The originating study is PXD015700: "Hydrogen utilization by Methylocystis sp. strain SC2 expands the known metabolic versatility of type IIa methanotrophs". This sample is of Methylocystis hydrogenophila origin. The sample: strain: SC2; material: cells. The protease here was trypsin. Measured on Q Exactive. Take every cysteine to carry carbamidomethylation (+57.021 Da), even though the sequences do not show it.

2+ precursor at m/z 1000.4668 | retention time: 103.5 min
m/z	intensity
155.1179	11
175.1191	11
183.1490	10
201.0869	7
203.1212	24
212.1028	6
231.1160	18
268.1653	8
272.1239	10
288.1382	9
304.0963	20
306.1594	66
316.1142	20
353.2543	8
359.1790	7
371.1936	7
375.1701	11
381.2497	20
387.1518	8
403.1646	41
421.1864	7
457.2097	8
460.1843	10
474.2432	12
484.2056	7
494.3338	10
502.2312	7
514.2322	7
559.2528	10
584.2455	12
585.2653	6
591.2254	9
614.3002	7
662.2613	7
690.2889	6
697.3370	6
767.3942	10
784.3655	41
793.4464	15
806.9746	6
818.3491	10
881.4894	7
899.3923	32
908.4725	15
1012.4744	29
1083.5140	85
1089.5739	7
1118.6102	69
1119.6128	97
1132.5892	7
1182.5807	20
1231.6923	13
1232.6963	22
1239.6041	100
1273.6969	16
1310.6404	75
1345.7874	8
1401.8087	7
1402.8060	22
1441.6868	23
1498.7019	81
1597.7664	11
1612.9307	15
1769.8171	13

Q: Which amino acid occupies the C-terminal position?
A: Arginine [R].

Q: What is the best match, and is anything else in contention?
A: VMGDVGMAGVAIDSIYDMR (confidence 99%)

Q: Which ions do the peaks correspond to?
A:
mz,ion
175.12,y1+
203.12,a2+
231.12,b2+
272.12,internal GDV
288.14,b3+
304.10,internal MGD
306.16,y2+
375.17,a4+
403.16,b4+
421.19,y3+
502.23,b5+
559.25,b6+
584.25,y4+
690.29,b7+
697.34,y5+
784.37,y6+
818.35,b9+
899.39,y7+
1012.47,y8+
1083.51,y9+
1182.58,y10+
1239.60,y11+
1310.64,y12+
1441.69,y13+
1498.70,y14+
1597.77,y15+
1769.82,y17+

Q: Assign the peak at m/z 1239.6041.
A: Ion: y11+. m/z: 1239.6041. Corresponds to the last 11 residues (GVAIDSIYDMR), charge 1+.